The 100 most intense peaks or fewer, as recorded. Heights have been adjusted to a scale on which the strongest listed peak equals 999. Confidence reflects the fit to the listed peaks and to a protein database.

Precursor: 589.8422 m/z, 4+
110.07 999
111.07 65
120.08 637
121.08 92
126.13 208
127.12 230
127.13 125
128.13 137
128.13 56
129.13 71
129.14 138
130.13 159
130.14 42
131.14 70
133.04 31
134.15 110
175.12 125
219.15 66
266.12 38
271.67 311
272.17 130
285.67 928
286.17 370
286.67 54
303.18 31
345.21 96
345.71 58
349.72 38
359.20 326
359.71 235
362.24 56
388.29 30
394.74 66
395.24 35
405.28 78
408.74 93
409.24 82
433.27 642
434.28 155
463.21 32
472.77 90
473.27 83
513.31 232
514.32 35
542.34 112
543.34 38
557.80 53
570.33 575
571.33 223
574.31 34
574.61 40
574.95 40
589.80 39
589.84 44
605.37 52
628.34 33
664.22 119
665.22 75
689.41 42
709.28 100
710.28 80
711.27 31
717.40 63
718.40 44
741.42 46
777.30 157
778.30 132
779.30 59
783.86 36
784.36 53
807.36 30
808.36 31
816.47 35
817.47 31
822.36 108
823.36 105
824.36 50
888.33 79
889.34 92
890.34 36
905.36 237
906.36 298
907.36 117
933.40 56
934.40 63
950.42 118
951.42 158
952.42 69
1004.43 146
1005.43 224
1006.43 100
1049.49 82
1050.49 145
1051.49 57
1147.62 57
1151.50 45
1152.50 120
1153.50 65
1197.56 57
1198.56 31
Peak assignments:
175.12	y1
513.31	y4
628.34	y5
741.42	y6
1147.62	y10
574.31	y10(2+)
266.12	b2
349.72	b3(2+)
605.37	b8(2+)
689.41	b10(2+)
589.84	parent(4+)
110.07	immonium H
126.13	reporter ion
127.12	reporter ion
127.13	reporter ion
128.13	reporter ion
128.13	reporter ion
129.13	reporter ion
129.14	reporter ion
130.13	reporter ion
130.14	reporter ion
131.14	reporter ion
134.15	reporter ion
111.07	immonium H M+1
514.32	y4 M+1
Candidate sequences: {"HQK[+304.2071]VVEIAPATHLDPQLR": 0.95}
Calculated mass: 2355.3348 Da; Error: +2.1 ppm; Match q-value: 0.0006; Precursor neutral mass: 2355.340 Da

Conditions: Organisms in this study: Acyrthosiphon pisum and Mus musculus. The sample: material: tissue membrane protein fraction (pooled TMT mix of six tissues); tmt channels: kidney, heart, brain, liver, brown adipose tissue, white adipose tissue (2 replicates each), tissue mixture; extract: SDC-ACE enriched de-palmitoylated peptides; method: TMTpro labelling, high pH RP fractionation, Orbitrap Exploris 480, HCD; fraction: high pH fraction 04. Peptides were generated by digestion with trypsin. Ion dissociation was performed by HCD.